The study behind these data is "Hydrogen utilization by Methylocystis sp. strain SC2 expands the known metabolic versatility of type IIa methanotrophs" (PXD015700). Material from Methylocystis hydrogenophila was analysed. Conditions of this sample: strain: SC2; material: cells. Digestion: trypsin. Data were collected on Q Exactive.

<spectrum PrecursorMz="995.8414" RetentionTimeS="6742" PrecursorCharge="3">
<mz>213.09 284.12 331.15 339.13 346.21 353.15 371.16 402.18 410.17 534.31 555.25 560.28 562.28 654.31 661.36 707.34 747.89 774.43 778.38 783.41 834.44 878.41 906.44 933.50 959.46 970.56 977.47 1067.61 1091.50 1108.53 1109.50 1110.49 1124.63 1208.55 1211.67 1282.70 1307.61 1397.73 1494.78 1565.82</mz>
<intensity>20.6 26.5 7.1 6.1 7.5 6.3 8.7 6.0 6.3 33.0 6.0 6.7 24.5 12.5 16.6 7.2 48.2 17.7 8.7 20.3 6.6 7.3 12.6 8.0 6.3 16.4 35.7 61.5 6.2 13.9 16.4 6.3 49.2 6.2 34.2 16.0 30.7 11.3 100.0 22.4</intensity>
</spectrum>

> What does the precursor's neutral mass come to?
(m/z − 1.00728) × 3 = 2984.502 Da.

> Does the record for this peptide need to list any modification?
No modification to report.

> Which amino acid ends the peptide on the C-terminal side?
Residue: lysine (K).

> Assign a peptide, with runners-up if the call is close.
VVMTEFAQAMQAIAPDASGPPVIVSEAQK
ID confidence: almost certain

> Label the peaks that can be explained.
y3 +AQK (346.21), y5 +SE (562.28), y6 +V (661.36), y7 +I (774.43), y9 +PV (970.56), y10 +P (1067.61), y10++ (534.31), y11 +G (1124.63), y12 +S (1211.67), y13 +A (1282.70), y14 +D (1397.73), y15 +P (1494.78), y15++ (747.89), y16 +A (1565.82), y16++ (783.41), b5 (560.28), b6 +F (707.34), b7 +A (778.38), b8 +Q (906.44), b9 +A (977.47), b10 +M (1108.53), b12 +QA (1307.61), b9-H2O (959.46), internal-PD (213.09), internal-APD (284.12), internal-QAM (331.15), internal-PDAS (371.16), internal-AQAM (402.18)

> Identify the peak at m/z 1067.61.
The signal at m/z 1067.61 corresponds to y10, namely the last 10 residues (PPVIVSEAQK), charge 1+.